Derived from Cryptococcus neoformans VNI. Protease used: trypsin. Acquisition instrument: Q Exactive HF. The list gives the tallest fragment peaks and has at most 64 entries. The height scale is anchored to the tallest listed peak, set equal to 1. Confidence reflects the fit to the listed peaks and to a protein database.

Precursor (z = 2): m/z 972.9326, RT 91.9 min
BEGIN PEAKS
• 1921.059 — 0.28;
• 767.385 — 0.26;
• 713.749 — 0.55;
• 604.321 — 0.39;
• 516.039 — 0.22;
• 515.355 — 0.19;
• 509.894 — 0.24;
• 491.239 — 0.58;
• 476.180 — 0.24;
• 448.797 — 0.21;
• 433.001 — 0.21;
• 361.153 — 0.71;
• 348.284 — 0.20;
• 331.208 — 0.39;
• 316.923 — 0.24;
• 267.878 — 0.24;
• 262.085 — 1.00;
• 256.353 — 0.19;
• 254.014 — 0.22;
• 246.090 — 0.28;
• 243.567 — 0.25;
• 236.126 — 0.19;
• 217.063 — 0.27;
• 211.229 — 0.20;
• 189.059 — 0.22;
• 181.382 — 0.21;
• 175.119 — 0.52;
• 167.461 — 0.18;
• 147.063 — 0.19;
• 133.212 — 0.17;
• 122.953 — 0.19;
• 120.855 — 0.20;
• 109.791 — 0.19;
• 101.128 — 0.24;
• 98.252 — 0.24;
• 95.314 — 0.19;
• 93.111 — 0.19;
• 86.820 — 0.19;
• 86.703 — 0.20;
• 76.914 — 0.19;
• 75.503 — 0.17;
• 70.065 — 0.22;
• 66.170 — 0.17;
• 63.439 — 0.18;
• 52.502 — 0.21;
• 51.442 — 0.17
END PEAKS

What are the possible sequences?
M[Oxidation]NVDTDTQWAYLC[Carbamidomethyl]GVR
Posterior probability: 0.99

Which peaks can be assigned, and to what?
y_1 175.119 | b_2 262.085 | y_3 331.208 | b_3 361.153 | b_4 476.180 | y_4 491.239 | y_5 604.321 | y_6 767.385

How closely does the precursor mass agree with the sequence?
The calculated m/z comes out at 972.9326, for an error of 0.0 ppm.

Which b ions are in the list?
b2, b3 and b4.